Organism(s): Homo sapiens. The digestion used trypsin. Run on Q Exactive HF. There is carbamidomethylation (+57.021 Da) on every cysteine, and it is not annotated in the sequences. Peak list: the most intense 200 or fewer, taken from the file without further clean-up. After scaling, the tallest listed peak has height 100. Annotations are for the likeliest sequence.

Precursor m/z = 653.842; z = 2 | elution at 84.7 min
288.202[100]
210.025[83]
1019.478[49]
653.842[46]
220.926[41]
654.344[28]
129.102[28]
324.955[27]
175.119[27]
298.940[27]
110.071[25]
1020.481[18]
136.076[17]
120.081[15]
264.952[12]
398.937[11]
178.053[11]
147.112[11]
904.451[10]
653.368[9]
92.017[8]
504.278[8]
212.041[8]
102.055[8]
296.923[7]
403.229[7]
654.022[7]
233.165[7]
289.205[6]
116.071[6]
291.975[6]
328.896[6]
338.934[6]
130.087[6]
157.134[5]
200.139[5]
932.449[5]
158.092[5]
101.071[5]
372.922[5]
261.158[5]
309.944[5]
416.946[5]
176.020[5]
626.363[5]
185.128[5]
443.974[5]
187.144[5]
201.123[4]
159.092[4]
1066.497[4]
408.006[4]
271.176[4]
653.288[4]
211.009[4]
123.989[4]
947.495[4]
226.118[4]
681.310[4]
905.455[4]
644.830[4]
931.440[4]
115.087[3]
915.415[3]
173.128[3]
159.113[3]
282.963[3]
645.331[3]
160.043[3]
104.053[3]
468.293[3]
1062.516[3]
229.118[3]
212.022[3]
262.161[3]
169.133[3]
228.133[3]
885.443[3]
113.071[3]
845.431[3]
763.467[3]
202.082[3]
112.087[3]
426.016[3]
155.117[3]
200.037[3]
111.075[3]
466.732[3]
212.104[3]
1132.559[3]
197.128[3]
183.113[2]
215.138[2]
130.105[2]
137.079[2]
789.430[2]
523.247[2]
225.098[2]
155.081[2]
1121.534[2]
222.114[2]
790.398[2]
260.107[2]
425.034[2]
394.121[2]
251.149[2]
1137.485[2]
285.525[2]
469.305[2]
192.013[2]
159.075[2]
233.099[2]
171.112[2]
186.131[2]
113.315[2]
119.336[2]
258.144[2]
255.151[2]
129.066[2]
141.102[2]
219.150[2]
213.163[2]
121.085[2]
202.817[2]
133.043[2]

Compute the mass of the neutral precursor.
The neutral mass is 1305.669 Da, from (m/z − 1.00728) × 2.

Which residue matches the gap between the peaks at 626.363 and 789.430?
Spacing 163.067 -> tyrosine (Y), residue mass 163.063.

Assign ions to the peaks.
175.119 y1 | 288.202 y2 | 403.229 y3 | 228.133 b2 | 626.363 b5 | 789.430 b6 | 904.451 b7 | 1019.478 b8 | 1132.559 b9 | 158.092 y1-NH3 | 271.176 y2-NH3 | 1062.516 y8-NH3 | 200.139 a2 | 644.830 parent-H2O²⁺ | 653.842 parent²⁺ | 394.121 int YDD | 102.055 immonium E | 112.087 immonium R-NH3 | 136.076 immonium Y | 137.079 immonium Y isotope | 289.205 y2 isotope | 645.331 parent-H2O²⁺ isotope | 654.344 parent²⁺ isotope | 905.455 b7 isotope | 1020.481 b8 isotope

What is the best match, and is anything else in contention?
NLRLEYDDLR
Confidence in the match: 99%

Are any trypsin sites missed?
1 in total, after R3.